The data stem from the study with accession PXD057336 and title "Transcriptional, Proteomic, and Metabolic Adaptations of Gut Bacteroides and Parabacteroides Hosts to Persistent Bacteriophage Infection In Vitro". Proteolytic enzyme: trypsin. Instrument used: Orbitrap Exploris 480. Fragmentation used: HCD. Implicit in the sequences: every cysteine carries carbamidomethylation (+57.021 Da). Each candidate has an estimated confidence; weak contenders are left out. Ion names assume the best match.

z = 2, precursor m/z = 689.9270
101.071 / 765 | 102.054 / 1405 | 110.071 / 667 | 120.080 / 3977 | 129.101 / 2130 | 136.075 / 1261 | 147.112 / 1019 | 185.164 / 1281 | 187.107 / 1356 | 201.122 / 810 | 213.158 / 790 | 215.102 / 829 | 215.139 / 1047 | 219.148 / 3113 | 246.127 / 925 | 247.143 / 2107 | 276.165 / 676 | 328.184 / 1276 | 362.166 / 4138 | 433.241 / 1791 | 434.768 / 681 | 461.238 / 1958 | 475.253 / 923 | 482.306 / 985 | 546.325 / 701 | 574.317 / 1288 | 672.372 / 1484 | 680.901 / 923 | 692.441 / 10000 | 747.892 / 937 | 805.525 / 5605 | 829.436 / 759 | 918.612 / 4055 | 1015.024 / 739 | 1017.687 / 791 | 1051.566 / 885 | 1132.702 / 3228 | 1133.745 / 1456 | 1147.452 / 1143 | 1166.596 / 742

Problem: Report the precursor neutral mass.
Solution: Subtract 1.00728 from the m/z and multiply the result by 2: 1377.839 Da.

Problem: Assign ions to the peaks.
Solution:
482.306	y4
692.441	y6
805.525	y7
918.612	y8
1017.687	y9
1132.702	y10
247.143	b2
362.166	b3
461.238	b4
574.317	b5
219.148	a2
433.241	a4
546.325	a5
185.164	VI-CO internal
187.107	VD-CO internal
213.158	VI internal
215.102	VD internal
328.184	DVI internal
120.080	imm(F)

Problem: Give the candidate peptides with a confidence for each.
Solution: FVDVILPLPLPR (almost certain)